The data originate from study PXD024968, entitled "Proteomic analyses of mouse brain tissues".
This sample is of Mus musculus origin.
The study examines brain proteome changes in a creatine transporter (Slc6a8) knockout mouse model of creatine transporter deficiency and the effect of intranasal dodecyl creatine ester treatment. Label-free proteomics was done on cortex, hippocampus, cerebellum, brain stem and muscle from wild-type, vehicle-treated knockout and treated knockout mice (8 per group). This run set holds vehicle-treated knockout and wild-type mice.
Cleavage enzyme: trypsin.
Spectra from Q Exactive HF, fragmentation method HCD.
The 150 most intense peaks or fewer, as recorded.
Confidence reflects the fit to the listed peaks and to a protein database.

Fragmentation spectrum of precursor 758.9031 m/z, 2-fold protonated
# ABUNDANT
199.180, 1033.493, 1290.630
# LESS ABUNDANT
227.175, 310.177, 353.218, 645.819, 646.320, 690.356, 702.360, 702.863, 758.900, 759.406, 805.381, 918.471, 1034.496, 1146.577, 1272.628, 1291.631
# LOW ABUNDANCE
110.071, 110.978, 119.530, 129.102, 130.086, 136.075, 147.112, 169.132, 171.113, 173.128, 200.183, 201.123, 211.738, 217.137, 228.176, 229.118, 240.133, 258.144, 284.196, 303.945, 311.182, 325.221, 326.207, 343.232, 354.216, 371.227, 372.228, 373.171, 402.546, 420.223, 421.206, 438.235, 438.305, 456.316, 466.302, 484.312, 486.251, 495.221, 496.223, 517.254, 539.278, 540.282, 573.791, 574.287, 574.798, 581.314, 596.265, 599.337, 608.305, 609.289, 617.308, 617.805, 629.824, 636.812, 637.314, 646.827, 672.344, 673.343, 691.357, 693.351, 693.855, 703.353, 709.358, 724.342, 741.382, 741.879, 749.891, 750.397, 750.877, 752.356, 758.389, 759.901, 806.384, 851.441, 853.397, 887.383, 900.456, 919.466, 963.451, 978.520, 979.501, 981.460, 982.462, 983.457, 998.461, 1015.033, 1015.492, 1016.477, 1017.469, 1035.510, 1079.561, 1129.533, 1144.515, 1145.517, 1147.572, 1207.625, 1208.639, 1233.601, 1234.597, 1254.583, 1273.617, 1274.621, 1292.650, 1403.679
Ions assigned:
mz,ion
110.071,imm H
129.102,y1-H2O
130.086,y1-NH3
136.075,imm Y
147.112,y1
173.128,internal SI-CO
199.180,a2
200.183,a2 isotope
201.123,internal SI
227.175,b2
228.176,b2 isotope
229.118,internal ID
310.177,y2
311.182,y2 isotope
420.223,y3-H2O
421.206,y3-NH3
438.235,y3
539.278,y4
540.282,y4 isotope
636.812,y11-H2O²⁺
637.314,y11-H2O²⁺ isotope
645.819,y11²⁺
646.320,y11²⁺ isotope
646.827,y11²⁺ 2nd isotope
693.351,y12-H2O²⁺
693.855,y12-NH3²⁺
702.360,y12²⁺
702.863,y12²⁺ isotope
749.891,p-H2O²⁺
750.397,p-NH3²⁺
758.900,p²⁺
759.406,p²⁺ isotope
759.901,p²⁺ 2nd isotope
978.520,b9
1079.561,b10
1207.625,b11
1272.628,y11-H2O
1290.630,y11
1291.631,y11 isotope
Ranking:
- LLASIDIDHTQYK (confident, 99%)
Modifications: none | Chemical formula: C68H109N17O22 | Theoretical neutral mass: 1515.7933 Da | Share of listed intensity explained: 50% | Source protein: Myosin-3 (Myh3, P13541) | Stretches of unproven order: A3-H9